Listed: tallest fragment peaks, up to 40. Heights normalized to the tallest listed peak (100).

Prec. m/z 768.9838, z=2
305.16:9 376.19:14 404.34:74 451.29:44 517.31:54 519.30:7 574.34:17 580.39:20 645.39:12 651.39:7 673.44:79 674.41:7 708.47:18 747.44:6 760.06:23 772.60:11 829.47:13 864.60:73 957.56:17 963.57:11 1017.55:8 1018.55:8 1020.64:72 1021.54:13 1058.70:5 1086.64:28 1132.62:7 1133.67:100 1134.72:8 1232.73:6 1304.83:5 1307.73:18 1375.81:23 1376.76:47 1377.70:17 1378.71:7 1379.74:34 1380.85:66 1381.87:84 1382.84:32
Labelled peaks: y_9 = 1133.67, b_4 = 673.44, b_1 = 404.34, y_6 = 864.60, y_8 = 1020.64, b_2 = 517.31, y_1 = 451.29, b_9 = 1086.64, parent-H2O++ = 760.06, y_2 = 580.39, y_4 = 708.47, b_3 = 574.34, b_8 = 957.56, a_1 = 376.19, b_6 = 829.47, y_8 isotope = 1021.54, a_4 = 645.39, y_7 = 963.57, b_5 = 772.60, y_9 isotope = 1134.72, y_3 = 651.39, b_4 isotope = 674.41, y_5-H2O = 747.44, a_9 = 1058.70
Best candidate: [TMTpro]-VIGVVGGAEK[TMTpro]
Certainty: near certain, 99%
Alternative assignments: none
Monoisotopic mass: 1535.9532 Da
Matched intensity: 66%
Cleavages seen: 9 of 9
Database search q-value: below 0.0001
From protein: Putative oxidoreductase (KY5_0788c, A0A291Q2T8)
Location: 160-169
Protein's organism: Streptomyces formicae

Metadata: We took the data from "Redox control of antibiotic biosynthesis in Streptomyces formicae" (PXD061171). Sample organism: Streptomyces formicae. Recorded for this sample: material: whole-cell biomass; medium: SFM agar; time: 5 days growth. Digested with trypsin. Tandem mass spectra were obtained on Orbitrap Eclipse by means of CID fragmentation. Fragment tolerance: 0.5 m/z.